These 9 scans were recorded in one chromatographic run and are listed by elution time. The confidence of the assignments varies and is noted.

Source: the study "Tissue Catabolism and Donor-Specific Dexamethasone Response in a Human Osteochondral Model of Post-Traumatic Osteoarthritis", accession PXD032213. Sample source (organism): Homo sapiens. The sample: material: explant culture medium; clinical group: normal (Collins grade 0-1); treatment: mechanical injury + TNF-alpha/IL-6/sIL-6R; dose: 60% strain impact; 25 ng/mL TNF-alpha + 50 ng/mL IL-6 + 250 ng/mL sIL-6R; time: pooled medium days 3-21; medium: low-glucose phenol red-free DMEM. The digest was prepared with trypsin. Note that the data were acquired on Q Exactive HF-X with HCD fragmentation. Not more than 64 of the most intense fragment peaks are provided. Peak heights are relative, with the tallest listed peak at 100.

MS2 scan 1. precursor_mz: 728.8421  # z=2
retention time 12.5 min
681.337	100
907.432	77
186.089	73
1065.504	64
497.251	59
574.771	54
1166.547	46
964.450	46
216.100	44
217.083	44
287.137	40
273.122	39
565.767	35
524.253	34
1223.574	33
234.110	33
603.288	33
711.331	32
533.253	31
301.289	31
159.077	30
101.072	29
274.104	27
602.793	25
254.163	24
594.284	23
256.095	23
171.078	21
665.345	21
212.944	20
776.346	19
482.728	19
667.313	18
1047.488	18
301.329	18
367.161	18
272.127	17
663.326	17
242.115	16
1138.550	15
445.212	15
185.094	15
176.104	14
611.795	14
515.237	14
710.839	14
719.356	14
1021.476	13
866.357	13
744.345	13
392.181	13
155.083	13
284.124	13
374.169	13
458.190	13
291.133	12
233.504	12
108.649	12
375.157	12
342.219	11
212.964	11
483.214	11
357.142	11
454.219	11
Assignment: RPGGEPSPEGTTGQS
Certainty: very high, 99%
Peak labels: y2 at 234.110, y3 at 291.133, y4 at 392.181, y8 at 776.346, b2 at 254.163, b5 at 497.251, b7 at 681.337, b9 at 907.432, b9^2+ at 454.219, b10 at 964.450, b10^2+ at 482.728, b11 at 1065.504, b11^2+ at 533.253, b12 at 1166.547, b13 at 1223.574, y2-H2O at 216.100, y2-NH3 at 217.083, y3-H2O at 273.122, y3-NH3 at 274.104, y4-H2O at 374.169, y4-NH3 at 375.157, b7-H2O at 663.326, b9-H2O^2+ at 445.212, b11-H2O at 1047.488, b11-H2O^2+ at 524.253, b12-H2O^2+ at 574.771, b13-H2O^2+ at 603.288, b14-H2O^2+ at 667.313, a12 at 1138.550, internal PG at 155.083, internal GT at 159.077, internal PS at 185.094, internal GQ at 186.089, internal GEP at 284.124, internal TGQ at 287.137, imm. Q at 101.072

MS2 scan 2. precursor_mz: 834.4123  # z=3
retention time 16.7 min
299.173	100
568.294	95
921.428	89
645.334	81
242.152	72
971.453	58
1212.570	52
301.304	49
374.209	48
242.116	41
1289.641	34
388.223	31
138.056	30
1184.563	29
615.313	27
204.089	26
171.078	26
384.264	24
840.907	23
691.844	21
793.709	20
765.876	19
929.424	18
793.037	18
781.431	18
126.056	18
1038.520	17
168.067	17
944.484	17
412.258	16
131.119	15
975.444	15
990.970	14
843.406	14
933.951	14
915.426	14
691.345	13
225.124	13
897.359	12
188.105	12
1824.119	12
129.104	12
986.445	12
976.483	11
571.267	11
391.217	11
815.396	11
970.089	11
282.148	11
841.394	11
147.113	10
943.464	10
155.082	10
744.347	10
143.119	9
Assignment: GDRGETGAVGAP[Oxidation]GAPGPP[Oxidation]GSPGPAGPTGK
Certainty: very low, 35%
Peak labels: y1 at 147.113, y9 at 781.431, y9^2+ at 391.217, y12 at 1038.520, y13^2+ at 568.294, y15 at 1289.641, y15^2+ at 645.334, y18^2+ at 765.876, y23^2+ at 943.464, y28^3+ at 815.396, b9 at 843.406, b11 at 971.453, b13^2+ at 571.267, b14 at 1212.570, b23^2+ at 986.445, y1-H2O at 129.104, b22-NH3^2+ at 929.424, a14 at 1184.563, internal GAP[Oxidation] at 242.116, internal AVGA at 299.173

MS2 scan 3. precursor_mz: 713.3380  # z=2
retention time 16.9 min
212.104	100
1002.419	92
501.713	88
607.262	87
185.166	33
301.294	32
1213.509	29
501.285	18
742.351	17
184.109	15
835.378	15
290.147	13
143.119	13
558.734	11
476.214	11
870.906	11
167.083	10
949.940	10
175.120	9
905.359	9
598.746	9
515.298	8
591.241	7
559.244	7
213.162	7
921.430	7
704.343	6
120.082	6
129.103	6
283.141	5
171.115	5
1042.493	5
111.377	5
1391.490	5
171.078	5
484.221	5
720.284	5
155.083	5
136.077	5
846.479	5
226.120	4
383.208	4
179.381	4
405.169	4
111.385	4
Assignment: LVPNPGQEDADRD
Certainty: very high, 99%
Peak labels: y2 at 290.147, y3 at 405.169, y4 at 476.214, y5 at 591.241, y6 at 720.284, y8 at 905.359, y9 at 1002.419, y9^2+ at 501.713, y10^2+ at 558.734, y11 at 1213.509, y11^2+ at 607.262, b2 at 213.162, y11-NH3^2+ at 598.746, a2 at 185.166, parent-H2O^2+ at 704.343, internal PG at 155.083, internal PN-CO at 184.109, internal PN at 212.104, internal PGQ at 283.141

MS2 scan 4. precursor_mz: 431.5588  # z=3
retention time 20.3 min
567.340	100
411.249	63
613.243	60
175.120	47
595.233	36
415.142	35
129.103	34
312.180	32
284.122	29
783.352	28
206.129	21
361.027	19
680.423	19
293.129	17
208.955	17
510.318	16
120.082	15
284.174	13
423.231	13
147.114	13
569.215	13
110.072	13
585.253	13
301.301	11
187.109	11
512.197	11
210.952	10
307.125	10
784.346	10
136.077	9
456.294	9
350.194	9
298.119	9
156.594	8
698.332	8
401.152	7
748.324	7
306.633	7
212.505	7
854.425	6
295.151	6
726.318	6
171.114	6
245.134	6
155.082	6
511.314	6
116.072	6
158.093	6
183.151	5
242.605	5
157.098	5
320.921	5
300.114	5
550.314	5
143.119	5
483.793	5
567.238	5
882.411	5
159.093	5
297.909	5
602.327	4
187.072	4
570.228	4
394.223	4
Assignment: C[Pyro-carbamidomethyl]RDPTLGVVHR
Certainty: moderate, 75%
Peak labels: y1 at 175.120, y2 at 312.180, y2^2+ at 156.594, y3 at 411.249, y3^2+ at 206.129, y4 at 510.318, y5 at 567.340, y5^2+ at 284.174, y6 at 680.423, b2 at 300.114, b3 at 415.142, b4 at 512.197, b5 at 613.243, b5^2+ at 307.125, b7 at 783.352, y1-NH3 at 158.093, y2-NH3 at 295.151, y3-NH3 at 394.223, y5-NH3 at 550.314, b5-H2O at 595.233, b5-H2O^2+ at 298.119, a5 at 585.253, internal GV-CO at 129.103, internal LG-CO at 143.119, internal GV at 157.098, internal LG at 171.114, imm. H at 110.072

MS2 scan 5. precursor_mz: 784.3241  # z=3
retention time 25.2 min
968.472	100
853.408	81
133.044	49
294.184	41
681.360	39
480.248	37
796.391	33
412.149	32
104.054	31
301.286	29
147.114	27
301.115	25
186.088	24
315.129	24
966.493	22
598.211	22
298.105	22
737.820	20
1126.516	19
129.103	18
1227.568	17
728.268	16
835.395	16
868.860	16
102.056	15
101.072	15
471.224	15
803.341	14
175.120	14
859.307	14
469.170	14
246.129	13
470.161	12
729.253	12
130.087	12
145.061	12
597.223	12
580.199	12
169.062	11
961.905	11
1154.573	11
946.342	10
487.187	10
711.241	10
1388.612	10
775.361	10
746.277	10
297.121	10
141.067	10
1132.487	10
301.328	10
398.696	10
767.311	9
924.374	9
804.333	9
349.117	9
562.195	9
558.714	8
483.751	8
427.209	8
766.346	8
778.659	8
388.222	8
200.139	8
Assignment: QGEN[Deamidated]GQMM[Oxidation]SC[Carbamidomethyl]TC[Carbamidomethyl]LGN[Deamidated]GKGEFK
Certainty: low, 55%
Lower-ranked matches: QGENGQ[Deamidated]MM[Oxidation]SC[Carbamidomethyl]TC[Carbamidomethyl]LGN[Deamidated]GKGEFK, very low, 5%
Peak labels (best match): y1 at 147.114, y2 at 294.184, y4 at 480.248, y14^2+ at 803.341, y15^2+ at 868.860, b2 at 186.088, b3 at 315.129, b5 at 487.187, b7 at 746.277, y1-H2O at 129.103, y1-NH3 at 130.087, y16-NH3^2+ at 924.374, b2-NH3 at 169.062, b3-H2O at 297.121, b3-NH3 at 298.105, b4-H2O at 412.149, b5-H2O at 469.170, b6-H2O at 597.223, b6-NH3 at 598.211, b7-H2O at 728.268, b7-NH3 at 729.253, a1 at 101.072, internal N[Deamidated]GQ at 301.115, internal SC[Carbamidomethyl]T at 349.117, imm. E at 102.056, imm. M at 104.054, imm. C(cam) at 133.044

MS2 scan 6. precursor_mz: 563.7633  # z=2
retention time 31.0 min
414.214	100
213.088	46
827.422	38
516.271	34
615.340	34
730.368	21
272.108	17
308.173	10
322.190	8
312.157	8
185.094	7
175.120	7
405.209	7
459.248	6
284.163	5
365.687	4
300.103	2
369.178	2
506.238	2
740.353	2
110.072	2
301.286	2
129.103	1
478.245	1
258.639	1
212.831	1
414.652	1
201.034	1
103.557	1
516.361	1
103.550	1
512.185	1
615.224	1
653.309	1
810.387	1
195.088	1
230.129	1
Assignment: C[Pyro-carbamidomethyl]GVPDVGHFR
Certainty: moderate, 75%
Peak labels: y1 at 175.120, y2 at 322.190, y3 at 459.248, y4 at 516.271, y5 at 615.340, y5^2+ at 308.173, y6 at 730.368, y6^2+ at 365.687, y7 at 827.422, y7^2+ at 414.214, b2 at 201.034, b3 at 300.103, b5 at 512.185, y7-H2O^2+ at 405.209, a3 at 272.108, internal PD-CO at 185.094, internal GH at 195.088, internal PD at 213.088, internal VPD at 312.157, internal GVPD at 369.178, internal PDVGH at 506.238, internal PDVGHF at 653.309, imm. H at 110.072

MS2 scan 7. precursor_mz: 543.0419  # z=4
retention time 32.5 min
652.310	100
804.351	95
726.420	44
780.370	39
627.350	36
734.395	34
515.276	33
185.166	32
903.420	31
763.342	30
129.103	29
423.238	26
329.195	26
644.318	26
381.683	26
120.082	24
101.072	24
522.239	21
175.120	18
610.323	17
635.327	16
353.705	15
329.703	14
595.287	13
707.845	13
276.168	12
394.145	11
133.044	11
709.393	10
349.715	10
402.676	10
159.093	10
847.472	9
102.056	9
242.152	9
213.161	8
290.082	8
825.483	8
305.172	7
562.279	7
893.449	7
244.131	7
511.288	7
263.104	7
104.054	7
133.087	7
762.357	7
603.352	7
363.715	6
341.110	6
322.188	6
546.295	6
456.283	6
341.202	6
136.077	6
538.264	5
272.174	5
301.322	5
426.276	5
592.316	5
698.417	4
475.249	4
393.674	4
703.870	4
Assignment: unknown

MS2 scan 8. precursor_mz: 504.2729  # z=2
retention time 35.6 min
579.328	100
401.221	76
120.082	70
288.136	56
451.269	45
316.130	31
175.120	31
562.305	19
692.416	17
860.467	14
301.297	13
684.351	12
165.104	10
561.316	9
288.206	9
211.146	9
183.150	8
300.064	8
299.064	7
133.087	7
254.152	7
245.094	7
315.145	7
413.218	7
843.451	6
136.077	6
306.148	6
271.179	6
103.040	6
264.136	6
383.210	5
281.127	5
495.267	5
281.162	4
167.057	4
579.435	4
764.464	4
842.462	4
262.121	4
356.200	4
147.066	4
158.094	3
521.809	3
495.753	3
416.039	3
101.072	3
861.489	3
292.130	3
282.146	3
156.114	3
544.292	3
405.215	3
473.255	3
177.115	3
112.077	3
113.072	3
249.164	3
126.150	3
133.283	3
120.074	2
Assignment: FN[Ammonia-loss]ALQYLR
Certainty: moderate, 70%
Peak labels: y1 at 175.120, y2 at 288.206, y3 at 451.269, y4 at 579.328, y5 at 692.416, y7 at 860.467, b2 at 245.094, b3 at 316.130, y1-NH3 at 158.094, y2-NH3 at 271.179, y4-H2O at 561.316, y4-NH3 at 562.305, y7-NH3 at 843.451, a3 at 288.136, parent-H2O^2+ at 495.267, parent-NH3^2+ at 495.753, internal QY-CO at 264.136, internal N[Ammonia-loss]AL at 282.146, internal QY at 292.130, internal LQY at 405.215, imm. Q at 101.072, imm. F at 120.082, imm. Y at 136.077

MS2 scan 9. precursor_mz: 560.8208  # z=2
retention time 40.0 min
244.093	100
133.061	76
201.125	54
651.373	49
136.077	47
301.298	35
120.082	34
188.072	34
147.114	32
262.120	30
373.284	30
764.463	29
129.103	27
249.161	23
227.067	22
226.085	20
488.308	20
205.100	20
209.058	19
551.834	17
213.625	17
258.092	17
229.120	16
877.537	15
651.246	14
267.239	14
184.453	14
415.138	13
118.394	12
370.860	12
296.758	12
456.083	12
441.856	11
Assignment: DQLIYN[Deamidated]LLK
Certainty: very high, 98%
Peak labels: y1 at 147.114, y3 at 373.284, y4 at 488.308, y5 at 651.373, y6 at 764.463, y7 at 877.537, b2 at 244.093, y1-H2O at 129.103, b2-H2O at 226.085, b2-NH3 at 227.067, internal N[Deamidated]L-CO at 201.125, internal N[Deamidated]L at 229.120, imm. Y at 136.077